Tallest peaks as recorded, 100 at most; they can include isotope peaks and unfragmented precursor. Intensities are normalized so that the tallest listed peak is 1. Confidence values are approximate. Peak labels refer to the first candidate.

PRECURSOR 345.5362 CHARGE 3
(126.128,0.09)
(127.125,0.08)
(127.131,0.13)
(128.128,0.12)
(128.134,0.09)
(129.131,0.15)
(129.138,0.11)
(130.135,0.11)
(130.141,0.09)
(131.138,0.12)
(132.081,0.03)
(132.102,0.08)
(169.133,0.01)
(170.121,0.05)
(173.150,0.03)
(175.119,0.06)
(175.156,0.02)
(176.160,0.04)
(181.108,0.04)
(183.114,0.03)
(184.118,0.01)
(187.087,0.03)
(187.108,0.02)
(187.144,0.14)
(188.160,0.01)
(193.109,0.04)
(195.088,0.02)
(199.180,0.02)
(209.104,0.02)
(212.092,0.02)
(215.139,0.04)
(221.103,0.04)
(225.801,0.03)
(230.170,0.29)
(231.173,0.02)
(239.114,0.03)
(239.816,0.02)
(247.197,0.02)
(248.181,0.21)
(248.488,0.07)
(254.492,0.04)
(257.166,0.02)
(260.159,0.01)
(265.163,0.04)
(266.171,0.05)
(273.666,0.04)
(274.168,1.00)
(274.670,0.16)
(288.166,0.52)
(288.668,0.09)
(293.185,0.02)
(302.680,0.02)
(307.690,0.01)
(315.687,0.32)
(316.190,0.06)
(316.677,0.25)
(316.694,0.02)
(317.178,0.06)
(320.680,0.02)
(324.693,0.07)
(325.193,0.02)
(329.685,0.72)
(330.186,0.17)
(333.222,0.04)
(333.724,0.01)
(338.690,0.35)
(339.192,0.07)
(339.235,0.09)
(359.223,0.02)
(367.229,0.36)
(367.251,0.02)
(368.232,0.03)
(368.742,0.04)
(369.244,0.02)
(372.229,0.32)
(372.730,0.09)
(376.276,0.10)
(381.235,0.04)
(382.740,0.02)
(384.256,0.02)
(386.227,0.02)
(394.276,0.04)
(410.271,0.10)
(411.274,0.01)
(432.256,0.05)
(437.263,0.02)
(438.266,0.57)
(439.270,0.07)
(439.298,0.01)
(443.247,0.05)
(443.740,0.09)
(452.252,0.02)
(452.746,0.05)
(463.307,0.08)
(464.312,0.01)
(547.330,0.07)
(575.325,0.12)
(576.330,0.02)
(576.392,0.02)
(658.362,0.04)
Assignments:
  132.102 y1
  367.229 b1
  438.266 b2
  575.325 b3
  288.166 b3++
  338.690 b4++
  452.252 b6++
  443.247 y4-NH3
  658.362 b4-H2O
  329.685 b4-H2O++
  386.227 b5-H2O++
  443.740 b6-NH3++
  339.235 a1
  410.271 a2
  547.330 a3
  181.108 int. AH-CO
  187.144 int. TI-CO
  209.104 int. AH
  215.139 int. TI
  221.103 int. HT-H2O
  239.114 int. HT
  230.170 whole tag
  126.128 tag reporter
  127.125 tag reporter
  127.131 tag reporter
  128.128 tag reporter
  128.134 tag reporter
  129.131 tag reporter
  129.138 tag reporter
  130.135 tag reporter
  130.141 tag reporter
  131.138 tag reporter
  231.173 whole tag 13C
  288.668 b3++ 13C
  330.186 b4-H2O++ 13C
  339.192 b4++ 13C
  368.232 b1 13C
  411.274 a2 13C
  439.270 b2 13C
  576.330 b3 13C
Putative IDs:
1) (tmt)-HAHTINL	very likely, 85%
Mods: a TMT 6/10/11-plex tag on the N-terminus | Calculated mass: 1033.5872 Da | Protein match: LIM domain-binding protein 3 (LDB3, O75112) | Location: 721-727 | Residues the ladder does not order: I5-N6

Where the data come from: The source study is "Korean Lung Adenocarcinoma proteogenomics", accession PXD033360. The sample analysed here came from Homo sapiens. Sample conditions: material: lung tissue; clinical group: never-smoker lung adenocarcinoma without EGFR or ALK alteration; extract: tryptic peptides, high-pH reversed-phase fraction, global proteome; fraction: 10. Proteins were subjected to digestion with trypsin. Fragmentation by HCD; spectra measured on Q Exactive.